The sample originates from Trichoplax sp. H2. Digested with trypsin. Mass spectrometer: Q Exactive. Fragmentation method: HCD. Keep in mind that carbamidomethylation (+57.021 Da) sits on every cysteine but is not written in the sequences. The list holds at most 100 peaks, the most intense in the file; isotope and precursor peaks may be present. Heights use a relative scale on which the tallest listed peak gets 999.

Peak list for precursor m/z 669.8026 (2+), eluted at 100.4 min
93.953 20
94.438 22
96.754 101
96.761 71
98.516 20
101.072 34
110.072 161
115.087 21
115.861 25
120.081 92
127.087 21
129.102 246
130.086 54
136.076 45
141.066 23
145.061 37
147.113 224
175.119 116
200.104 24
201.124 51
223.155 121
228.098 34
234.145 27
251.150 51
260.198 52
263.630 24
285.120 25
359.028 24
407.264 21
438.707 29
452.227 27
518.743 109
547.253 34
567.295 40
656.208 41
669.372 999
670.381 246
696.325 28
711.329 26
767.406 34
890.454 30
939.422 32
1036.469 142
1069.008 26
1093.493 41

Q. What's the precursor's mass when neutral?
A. Multiplying (m/z − 1.00728) by 2 gives a neutral mass of 1337.591 Da.

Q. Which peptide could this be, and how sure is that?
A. SGTGPNEECFIK, 0.99

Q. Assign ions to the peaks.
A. imm(F) = 120.081, y1-H2O = 129.102, y1-NH3 = 130.086, b2 = 145.061, y1 = 147.113, b3-H2O = 228.098, y2 = 260.198, b4-H2O = 285.120, y3 = 407.264, y8++ = 518.743, y9++ = 547.253, y4 = 567.295, y5 = 696.325, y7 = 939.422, y8 = 1036.469, y9 = 1093.493